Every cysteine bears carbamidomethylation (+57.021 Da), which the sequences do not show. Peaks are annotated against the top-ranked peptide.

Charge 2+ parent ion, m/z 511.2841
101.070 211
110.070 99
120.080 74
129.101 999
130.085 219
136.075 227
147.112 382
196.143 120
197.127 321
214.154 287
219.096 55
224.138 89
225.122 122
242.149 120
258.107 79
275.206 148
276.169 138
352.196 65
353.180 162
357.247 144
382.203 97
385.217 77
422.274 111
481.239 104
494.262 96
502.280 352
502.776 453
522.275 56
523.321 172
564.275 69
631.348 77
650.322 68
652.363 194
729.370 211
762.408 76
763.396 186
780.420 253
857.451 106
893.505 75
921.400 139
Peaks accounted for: y1 (147.112) | y2 (275.206) | y3 (422.274) | y4 (523.321) | y5 (652.363) | y6 (780.420) | y7 (893.505) | b2 (242.149) | y1-H2O (129.101) | y1-NH3 (130.085) | y6-H2O (762.408) | y6-NH3 (763.396) | y6-NH3(2+) (382.203) | b2-H2O (224.138) | b2-NH3 (225.122) | b3-H2O (352.196) | b3-NH3 (353.180) | b4-H2O (481.239) | b7-H2O (857.451) | a1 (101.070) | a2 (214.154) | p-H2O(2+) (502.280) | p-NH3(2+) (502.776) | internal-QE (258.107) | internal-FK (276.169) | immonium F (120.080)
Best match: QLQETFKK
Chance of being right: 0.99
Could also be: n/a
Chemical formula: C46H76N12O14 | Bond coverage: 7 of 7 | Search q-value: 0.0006 | Neutral mass: 1020.554 Da

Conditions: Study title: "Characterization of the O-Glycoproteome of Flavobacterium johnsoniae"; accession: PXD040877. This one is from Flavobacterium johnsoniae UW101. Recorded for this sample: strain: UW101; material: soluble fraction; extract: SDS-PAGE gel bands, trypsin digest. Enzymatic digestion was performed using trypsin. The spectra were recorded on Orbitrap Fusion Lumos.